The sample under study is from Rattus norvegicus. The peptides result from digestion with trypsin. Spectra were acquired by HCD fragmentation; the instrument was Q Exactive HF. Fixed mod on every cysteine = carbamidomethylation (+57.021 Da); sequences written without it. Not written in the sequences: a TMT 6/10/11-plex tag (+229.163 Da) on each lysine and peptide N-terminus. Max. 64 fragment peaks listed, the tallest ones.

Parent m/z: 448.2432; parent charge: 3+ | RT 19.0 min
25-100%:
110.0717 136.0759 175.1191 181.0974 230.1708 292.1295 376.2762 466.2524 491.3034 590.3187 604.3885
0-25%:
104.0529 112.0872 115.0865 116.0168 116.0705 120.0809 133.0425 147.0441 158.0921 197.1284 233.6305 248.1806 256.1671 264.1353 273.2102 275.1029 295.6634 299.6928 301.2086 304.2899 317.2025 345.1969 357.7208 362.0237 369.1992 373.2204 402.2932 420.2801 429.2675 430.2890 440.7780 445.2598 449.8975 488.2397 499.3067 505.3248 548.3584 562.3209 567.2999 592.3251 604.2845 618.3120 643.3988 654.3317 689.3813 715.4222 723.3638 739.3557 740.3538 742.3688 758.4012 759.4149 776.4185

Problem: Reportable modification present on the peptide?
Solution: No, none.

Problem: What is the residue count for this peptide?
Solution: 10 amino acid residues.

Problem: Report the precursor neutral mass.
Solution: With 1.00728 as the proton mass, (m/z − 1.00728) × 3 = 1341.708 Da.

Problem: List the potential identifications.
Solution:
  SLCVSTPGHR, 99%

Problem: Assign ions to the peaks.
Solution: H immonium 110.0717; R-NH3 immonium 112.0872; C(cam) immonium 133.0425; y1-NH3 158.0921; y1 175.1191; whole tag 230.1708; y4++ 233.6305; b1 317.2025; y3 369.1992; a2 402.2932; b2 430.2890; y4 466.2524; a3 562.3209; y5 567.2999; b3 590.3187; y6 654.3317; b4 689.3813; b5-H2O 758.4012; b5 776.4185

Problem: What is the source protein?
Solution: GPI-anchor transamidase (Pigk, A6HWM4), residues 278 to 287; the same sequence is also encoded elsewhere (other genes: 1).